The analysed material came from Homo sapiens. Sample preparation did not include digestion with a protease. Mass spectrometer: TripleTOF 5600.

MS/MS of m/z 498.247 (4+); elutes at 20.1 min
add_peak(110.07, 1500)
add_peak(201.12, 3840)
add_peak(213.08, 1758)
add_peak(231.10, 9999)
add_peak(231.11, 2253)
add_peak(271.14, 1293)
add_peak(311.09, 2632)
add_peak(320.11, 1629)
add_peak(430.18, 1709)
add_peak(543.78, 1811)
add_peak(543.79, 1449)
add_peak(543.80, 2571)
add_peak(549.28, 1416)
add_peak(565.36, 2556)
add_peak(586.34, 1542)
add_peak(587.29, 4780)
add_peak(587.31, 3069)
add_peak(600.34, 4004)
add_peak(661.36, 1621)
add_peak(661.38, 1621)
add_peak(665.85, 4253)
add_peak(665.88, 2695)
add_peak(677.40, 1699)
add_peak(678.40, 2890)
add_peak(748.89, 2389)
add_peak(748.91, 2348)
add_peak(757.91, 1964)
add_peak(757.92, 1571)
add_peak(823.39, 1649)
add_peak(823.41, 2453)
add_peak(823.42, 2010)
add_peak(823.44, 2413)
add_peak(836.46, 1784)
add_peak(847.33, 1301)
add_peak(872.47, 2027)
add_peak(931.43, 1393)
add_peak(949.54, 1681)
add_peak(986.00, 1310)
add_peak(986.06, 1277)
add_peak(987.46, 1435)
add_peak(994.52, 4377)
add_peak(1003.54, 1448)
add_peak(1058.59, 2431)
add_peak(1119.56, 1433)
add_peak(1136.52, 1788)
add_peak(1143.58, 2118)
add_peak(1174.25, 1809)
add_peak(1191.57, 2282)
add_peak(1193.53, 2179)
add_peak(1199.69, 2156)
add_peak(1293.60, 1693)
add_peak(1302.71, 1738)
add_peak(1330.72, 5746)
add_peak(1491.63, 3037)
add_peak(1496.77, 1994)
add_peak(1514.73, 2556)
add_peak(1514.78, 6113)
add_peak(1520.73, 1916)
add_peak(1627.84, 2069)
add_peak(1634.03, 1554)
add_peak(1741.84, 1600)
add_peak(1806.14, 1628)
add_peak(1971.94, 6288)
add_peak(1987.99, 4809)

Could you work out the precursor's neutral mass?
The m/z less the proton mass (1.00728), all multiplied by 4, is 1988.959 Da.

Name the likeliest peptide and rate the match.
#1 DLVHNTRIHLMPSMNPD [99%]

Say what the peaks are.
m/z 110.07: immonium H
m/z 201.12: a2+
m/z 213.08: y2-H2O+
m/z 231.10: y2+
m/z 430.18: int PSMN
m/z 543.79: b9++
m/z 549.28: b14+++
m/z 587.29: b15+++
m/z 600.34: b10++
m/z 665.85: b11++
m/z 748.89: b13-H2O++
m/z 757.91: b13++
m/z 823.39: y14-NH3++
m/z 823.42: b14++
m/z 836.46: b7+
m/z 949.54: b8+
m/z 1136.52: y10-H2O+
m/z 1199.69: b10+
m/z 1293.60: y11-NH3+
m/z 1302.71: a11+
m/z 1330.72: b11+
m/z 1496.77: b13-H2O+
m/z 1514.78: b13+
m/z 1627.84: b14-H2O+
m/z 1741.84: b15-H2O+